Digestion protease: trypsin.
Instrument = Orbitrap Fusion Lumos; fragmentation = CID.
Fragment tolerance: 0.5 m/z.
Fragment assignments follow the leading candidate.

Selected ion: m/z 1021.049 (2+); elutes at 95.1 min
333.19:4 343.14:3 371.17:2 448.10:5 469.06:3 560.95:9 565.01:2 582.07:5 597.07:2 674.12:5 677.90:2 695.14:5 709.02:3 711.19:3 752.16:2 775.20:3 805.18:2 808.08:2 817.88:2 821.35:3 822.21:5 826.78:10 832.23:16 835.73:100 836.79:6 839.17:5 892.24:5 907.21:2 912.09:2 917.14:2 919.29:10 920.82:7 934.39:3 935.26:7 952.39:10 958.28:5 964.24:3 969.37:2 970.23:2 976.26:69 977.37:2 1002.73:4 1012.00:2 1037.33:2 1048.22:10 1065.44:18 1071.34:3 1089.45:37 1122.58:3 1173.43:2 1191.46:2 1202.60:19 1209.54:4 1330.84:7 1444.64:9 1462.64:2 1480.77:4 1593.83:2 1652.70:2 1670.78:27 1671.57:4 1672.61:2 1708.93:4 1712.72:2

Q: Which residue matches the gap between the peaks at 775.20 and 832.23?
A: The match is glycine (G): gap 57.03, residue mass 57.02.

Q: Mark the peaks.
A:
y3	333.19
y4	448.10
y5	560.95
y6	674.12
y7	775.20
y8	832.23
y9	919.29
y10	976.26
y11	1089.45
y12	1202.60
y14	1444.64
y16	1670.78
y16^2+	835.73
y18^2+	920.82
b4	371.17
b6	597.07
b7	711.19
b8	839.17
b9	952.39
b10	1065.44
b11	1122.58
b12	1209.54
b15	1480.77
b16	1593.83
b17	1708.93
y10-H2O	958.28
y11-H2O	1071.34
y16-H2O	1652.70
y16-H2O^2+	826.78
b8-H2O	821.35
b8-NH3	822.21
b9-H2O	934.39
b9-NH3	935.26
b10-NH3	1048.22
b12-H2O	1191.46
b15-H2O	1462.64
a4	343.14
y10 isotope	977.37

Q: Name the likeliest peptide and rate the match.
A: ISGLPENQIIGSGTILDSAR (secure)

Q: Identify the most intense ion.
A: The annotation at m/z 835.73 is y16^2+, which stands for the last 16 residues (PENQIIGSGTILDSAR), charge 2+.